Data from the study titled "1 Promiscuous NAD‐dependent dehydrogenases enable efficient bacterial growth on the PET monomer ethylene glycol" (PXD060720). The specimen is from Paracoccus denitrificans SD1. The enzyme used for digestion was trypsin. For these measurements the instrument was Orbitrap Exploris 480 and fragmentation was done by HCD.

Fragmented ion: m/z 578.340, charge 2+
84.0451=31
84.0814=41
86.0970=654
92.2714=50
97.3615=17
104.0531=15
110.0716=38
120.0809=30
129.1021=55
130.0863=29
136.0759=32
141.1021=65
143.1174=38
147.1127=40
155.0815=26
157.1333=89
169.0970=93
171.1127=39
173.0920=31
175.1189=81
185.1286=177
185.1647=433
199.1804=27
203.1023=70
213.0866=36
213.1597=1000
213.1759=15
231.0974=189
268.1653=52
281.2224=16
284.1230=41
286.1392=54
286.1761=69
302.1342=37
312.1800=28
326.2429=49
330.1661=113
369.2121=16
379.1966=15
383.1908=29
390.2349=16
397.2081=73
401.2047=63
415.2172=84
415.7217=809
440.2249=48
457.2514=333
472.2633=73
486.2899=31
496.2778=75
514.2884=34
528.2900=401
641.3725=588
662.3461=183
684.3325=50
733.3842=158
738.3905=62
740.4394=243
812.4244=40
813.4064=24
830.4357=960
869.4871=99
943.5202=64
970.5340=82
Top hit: VLIPAGSQSGVK (prob. 99%)
Mods: none; Molecular formula: C51H90N14O16; Calculated mass: 1154.6659 Da; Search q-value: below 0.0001; From protein: serine-type D-Ala-D-Ala carboxypeptidase (Pden_2143, A1B3Z1); Protein's organism: Paracoccus denitrificans; Stretches of unproven order: V1-L2, G6-Q8, S9-V11
Annotation:
m/z 84.05: immonium Q-17
m/z 84.08: immonium K-17
m/z 86.10: immonium L/I
m/z 129.10: y1-18
m/z 130.09: y1-17
m/z 141.10: PA-28 internal
m/z 147.11: y1
m/z 169.10: PA internal
m/z 185.16: a2
m/z 213.16: b2
m/z 286.18: y3-17
m/z 326.24: b3
m/z 390.23: y4
m/z 415.72: y9^2+
m/z 472.26: y10^2+
m/z 662.35: y7
m/z 733.38: y8
m/z 812.42: y9-18
m/z 813.41: y9-17
m/z 830.44: y9
m/z 943.52: y10